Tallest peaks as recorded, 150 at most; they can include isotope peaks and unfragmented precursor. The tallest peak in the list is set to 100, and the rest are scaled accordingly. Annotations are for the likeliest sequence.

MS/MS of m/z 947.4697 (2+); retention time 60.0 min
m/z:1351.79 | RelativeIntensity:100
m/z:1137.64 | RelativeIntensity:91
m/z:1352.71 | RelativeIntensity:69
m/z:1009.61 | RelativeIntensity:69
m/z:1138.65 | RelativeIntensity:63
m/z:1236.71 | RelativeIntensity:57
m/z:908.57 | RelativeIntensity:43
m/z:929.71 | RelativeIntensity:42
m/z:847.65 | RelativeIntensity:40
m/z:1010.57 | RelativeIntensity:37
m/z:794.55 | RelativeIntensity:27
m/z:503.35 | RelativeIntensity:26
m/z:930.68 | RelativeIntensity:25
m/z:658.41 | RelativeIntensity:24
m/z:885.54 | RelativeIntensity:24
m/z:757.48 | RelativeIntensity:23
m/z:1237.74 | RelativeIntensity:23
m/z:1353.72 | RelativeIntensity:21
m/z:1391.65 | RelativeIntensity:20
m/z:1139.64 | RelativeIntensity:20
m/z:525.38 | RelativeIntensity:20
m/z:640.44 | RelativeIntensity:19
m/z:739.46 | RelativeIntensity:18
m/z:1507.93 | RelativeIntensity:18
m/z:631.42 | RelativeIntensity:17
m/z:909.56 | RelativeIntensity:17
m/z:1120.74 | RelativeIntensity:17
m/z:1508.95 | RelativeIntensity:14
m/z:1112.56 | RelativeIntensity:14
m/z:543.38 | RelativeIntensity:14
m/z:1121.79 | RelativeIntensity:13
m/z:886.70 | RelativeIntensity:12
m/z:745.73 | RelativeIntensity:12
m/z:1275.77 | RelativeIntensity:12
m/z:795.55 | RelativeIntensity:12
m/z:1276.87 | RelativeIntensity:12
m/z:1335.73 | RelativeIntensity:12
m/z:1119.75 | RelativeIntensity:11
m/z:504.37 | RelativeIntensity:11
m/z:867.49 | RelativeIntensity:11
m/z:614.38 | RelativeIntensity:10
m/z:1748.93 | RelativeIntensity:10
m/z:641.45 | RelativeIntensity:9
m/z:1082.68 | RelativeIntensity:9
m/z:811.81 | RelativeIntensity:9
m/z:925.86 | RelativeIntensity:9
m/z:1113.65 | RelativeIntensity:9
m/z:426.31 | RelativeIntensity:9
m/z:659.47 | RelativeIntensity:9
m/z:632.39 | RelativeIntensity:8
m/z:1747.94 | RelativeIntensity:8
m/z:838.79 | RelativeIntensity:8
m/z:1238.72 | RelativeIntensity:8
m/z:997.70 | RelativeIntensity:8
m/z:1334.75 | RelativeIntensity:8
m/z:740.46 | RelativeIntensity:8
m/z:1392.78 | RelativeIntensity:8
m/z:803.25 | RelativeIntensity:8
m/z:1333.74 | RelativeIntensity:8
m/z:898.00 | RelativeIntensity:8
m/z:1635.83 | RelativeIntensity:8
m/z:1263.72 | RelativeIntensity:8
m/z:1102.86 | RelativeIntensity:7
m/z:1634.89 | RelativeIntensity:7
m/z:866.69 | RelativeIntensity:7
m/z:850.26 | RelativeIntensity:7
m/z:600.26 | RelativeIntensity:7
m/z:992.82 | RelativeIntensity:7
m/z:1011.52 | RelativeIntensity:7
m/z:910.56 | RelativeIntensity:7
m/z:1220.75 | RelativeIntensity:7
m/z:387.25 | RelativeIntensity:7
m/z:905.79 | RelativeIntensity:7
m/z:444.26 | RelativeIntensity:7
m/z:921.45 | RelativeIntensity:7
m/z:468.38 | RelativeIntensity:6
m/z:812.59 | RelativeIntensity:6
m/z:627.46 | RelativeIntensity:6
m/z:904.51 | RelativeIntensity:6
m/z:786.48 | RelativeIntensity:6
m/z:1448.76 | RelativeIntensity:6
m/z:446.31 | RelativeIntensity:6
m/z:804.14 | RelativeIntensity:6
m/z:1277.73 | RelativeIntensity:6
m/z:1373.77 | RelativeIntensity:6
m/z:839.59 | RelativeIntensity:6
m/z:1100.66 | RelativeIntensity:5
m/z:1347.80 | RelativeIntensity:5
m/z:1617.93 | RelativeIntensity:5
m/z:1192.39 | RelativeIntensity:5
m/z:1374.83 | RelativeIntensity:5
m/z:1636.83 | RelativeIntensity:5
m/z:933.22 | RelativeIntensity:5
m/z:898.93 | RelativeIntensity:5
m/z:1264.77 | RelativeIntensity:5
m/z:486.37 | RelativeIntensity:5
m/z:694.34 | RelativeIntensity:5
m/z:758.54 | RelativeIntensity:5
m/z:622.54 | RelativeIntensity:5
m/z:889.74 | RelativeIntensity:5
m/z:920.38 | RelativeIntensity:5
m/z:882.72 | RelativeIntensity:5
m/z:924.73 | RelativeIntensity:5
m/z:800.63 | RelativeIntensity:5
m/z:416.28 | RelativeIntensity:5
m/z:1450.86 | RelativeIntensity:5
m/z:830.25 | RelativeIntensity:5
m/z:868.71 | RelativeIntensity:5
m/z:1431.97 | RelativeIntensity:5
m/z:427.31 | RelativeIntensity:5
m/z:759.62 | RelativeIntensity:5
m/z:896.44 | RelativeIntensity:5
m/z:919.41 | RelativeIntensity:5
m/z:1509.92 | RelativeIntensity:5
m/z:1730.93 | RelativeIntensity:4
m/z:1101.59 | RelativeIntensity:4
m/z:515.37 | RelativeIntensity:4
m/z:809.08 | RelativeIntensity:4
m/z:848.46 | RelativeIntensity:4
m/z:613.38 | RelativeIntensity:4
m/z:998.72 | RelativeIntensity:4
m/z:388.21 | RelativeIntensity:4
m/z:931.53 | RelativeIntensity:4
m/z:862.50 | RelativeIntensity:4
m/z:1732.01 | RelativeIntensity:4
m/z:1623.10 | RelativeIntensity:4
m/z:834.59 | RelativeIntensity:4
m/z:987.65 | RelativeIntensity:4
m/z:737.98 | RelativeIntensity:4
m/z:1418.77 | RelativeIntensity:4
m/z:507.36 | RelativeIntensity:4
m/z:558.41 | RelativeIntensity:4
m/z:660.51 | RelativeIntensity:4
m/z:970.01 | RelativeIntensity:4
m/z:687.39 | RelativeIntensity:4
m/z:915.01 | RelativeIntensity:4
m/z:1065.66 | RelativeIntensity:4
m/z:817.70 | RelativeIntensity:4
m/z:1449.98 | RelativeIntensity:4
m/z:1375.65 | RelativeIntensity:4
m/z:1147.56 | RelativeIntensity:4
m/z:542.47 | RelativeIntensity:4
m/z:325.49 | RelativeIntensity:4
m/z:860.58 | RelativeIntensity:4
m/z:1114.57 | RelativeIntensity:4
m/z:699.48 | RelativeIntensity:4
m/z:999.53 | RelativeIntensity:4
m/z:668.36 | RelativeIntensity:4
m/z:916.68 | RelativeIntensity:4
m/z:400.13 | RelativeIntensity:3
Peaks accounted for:
446.31,y3 +WLK
503.35,y4 +G
631.42,y5 +Q
794.55,y6 +Y
908.57,y7 +N
1009.61,y8 +T
1137.64,y9 +Q
1236.71,y10 +V
1351.79,y11 +D
1450.86,y12 +V
1507.93,y13 +G
847.65,y15^2 +AD
387.25,b4
444.26,b5 +G
543.38,b6 +V
658.41,b7 +D
757.48,b8 +V
885.54,b9 +Q
1100.66,b11 +TN
1263.72,b12 +Y
1391.65,b13 +Q
1448.76,b14 +G
1634.89,b15 +W
1747.94,b16 +L
486.37,y4-NH3
614.38,y5-NH3
1119.75,y9-H2O
1120.74,y9-NH3
1333.74,y11-H2O
1334.75,y11-NH3
426.31,b5-H2O
525.38,b6-H2O
640.44,b7-H2O
739.46,b8-H2O
867.49,b9-H2O
1082.68,b11-H2O
1373.77,b13-H2O
1730.93,b16-NH3
416.28,a5
515.37,a6
504.37,y4 13C
632.39,y5 13C
641.45,b7-H2O 13C
659.47,b7 13C
740.46,b8-H2O 13C
758.54,b8 13C
795.55,y6 13C
886.70,b9 13C
909.56,y7 13C
1010.57,y8 13C
1101.59,b11 13C
1121.79,y9-NH3 13C
1138.65,y9 13C
1237.74,y10 13C
1264.77,b12 13C
1352.71,y11 13C
1392.78,b13 13C
1508.95,y13 13C
1635.83,b15 13C
1732.01,b16-NH3 13C
1748.93,b16 13C
Candidates, best first: {"VTADGVDVQTNYQGWLK": "99%"}
Calculated mass: 1892.9268 Da
Precursor mass error: -1.1 ppm
Cleavages seen: 14 of 16
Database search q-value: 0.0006
From protein: ABC-type multidrug transport system, ATPase and permease component (SAMN02745229_01360, A0A1M5XVU9)
Location: 423-439
Order taken from the database: V1-T2, A3-D4

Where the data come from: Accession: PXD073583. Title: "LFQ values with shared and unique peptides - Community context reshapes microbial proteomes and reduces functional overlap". The sample: medium: YCFA medium. Proteins were subjected to digestion with trypsin. The fragmentation method was CID. The fragment scans are low resolution (about ±0.5 m/z).